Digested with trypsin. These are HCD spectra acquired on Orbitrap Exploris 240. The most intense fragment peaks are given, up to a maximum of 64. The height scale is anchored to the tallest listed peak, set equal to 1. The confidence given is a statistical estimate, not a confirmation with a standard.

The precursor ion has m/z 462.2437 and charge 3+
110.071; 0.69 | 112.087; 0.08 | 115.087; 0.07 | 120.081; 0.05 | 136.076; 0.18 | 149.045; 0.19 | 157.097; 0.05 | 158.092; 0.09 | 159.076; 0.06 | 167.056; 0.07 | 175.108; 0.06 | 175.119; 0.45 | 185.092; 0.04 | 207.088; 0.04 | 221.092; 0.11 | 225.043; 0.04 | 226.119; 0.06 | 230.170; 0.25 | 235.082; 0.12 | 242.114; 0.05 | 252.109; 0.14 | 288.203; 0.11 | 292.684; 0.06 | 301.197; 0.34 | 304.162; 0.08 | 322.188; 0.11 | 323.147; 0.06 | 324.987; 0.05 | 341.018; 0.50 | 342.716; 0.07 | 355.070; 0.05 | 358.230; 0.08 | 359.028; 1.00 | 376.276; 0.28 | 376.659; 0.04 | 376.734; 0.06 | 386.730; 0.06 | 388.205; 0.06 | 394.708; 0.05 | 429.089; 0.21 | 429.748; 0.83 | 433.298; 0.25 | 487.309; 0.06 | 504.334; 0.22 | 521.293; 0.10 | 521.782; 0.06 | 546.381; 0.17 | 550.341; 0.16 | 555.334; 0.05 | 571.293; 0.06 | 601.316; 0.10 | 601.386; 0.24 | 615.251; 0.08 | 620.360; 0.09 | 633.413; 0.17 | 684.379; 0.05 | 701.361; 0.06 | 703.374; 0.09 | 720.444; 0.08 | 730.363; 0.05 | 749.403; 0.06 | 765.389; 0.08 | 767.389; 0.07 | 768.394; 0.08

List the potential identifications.
NHAYEHSLGK[TMT6plex] - 99%

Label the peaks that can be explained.
immonium H at 110.071 | y1 at 376.276 | y2 at 433.298 | whole tag at 230.170 | immonium Y at 136.076 | y4 at 633.413 | y3 at 546.381 | b2 at 252.109 | b2-NH3 at 235.082 | b5 at 615.251 | b3 at 323.147 | y5-H2O++ at 376.734 | b6++ at 376.659

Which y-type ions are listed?
y1, y2, y3 and y4.

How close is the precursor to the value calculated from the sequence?
The calculated value is m/z 462.2439, and the resulting error is -0.4 ppm.